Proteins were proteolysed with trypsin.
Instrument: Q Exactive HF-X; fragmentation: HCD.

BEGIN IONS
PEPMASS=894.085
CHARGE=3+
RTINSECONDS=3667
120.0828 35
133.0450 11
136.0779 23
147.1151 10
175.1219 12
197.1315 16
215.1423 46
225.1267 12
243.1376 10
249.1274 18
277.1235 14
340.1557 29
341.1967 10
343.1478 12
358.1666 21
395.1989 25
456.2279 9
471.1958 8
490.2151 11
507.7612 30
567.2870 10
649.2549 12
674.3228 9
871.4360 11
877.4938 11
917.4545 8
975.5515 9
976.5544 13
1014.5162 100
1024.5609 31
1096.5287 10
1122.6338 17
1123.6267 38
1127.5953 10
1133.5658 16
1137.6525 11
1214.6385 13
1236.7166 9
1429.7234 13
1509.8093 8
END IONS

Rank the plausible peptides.
EIDMC(cam)PMNFLSQSLPGYQIDGHK, 90%

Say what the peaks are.
120.08 → Imm-F
133.05 → Imm-C(cam)
136.08 → Imm-Y
147.12 → y1+
215.14 → a2+
225.13 → b2-H2O+
243.14 → b2+
340.16 → b3-H2O+
341.20 → y3+
343.15 → internal PMN
358.17 → b3+
456.23 → y4+
471.20 → b4-H2O+
507.76 → y9++
674.32 → internal PGYQID
917.45 → y8+
1014.52 → y9+
1096.53 → y19++
1127.60 → y10+
1214.64 → y11+
1429.72 → y13+

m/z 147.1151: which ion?
You are looking at y1+ at m/z 147.1151, which corresponds to the last residue (K), charge 1+.

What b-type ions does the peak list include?
b2 and b3.

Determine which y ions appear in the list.
y1, y3, y4, y8, y9, y10, y11, y13 and y19.

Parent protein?
Transcriptional regulator ZurR (zur, A0A1D2K7K0, Brochothrix thermosphacta), residues 104 to 126.